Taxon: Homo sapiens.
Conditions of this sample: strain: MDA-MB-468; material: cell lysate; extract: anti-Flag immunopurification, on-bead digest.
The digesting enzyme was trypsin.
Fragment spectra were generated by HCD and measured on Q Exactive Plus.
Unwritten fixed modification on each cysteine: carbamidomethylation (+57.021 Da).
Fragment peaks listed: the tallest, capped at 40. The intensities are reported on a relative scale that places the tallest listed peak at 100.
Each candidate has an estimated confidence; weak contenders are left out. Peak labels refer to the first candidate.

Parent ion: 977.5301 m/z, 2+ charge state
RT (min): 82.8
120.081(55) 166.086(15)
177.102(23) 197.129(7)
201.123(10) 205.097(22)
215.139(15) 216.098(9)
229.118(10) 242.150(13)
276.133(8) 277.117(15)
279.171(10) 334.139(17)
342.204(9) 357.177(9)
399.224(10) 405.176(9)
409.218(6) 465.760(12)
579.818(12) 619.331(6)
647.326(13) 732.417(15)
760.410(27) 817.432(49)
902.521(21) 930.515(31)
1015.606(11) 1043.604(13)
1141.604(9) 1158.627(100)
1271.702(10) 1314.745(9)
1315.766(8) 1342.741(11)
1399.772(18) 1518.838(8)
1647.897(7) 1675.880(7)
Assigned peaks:
120.081	Imm-F
166.086	y1+
177.102	internal-GF-CO
201.123	internal-LD-CO
205.097	internal-GF
216.098	internal-GAS
229.118	internal-LD
242.150	internal-IAG
276.133	internal-AGF
277.117	internal-FE
279.171	y2+
334.139	internal-GFE
342.204	internal-ILD
357.177	internal-DIAG
399.224	internal-GILD
405.176	internal-AGFE
465.760	b9++
579.818	b11++
619.331	a6+
647.326	b6+
732.417	a7+
760.410	b7+
817.432	b8+
902.521	a9+
930.515	b9+
1015.606	a10+
1043.604	b10+
1141.604	b11-NH3+
1158.627	b11+
1271.702	b12+
1314.745	a13+
1342.741	b13+
1399.772	b14+
1675.880	b16+
Shortlist: {"RQGASFIGILDIAGFEIF": 0.50, "RQGASFLGILDIAGFEIF": 0.50}
These differ only by I and L, which have the same mass.
Neutral mass: 1953.046 Da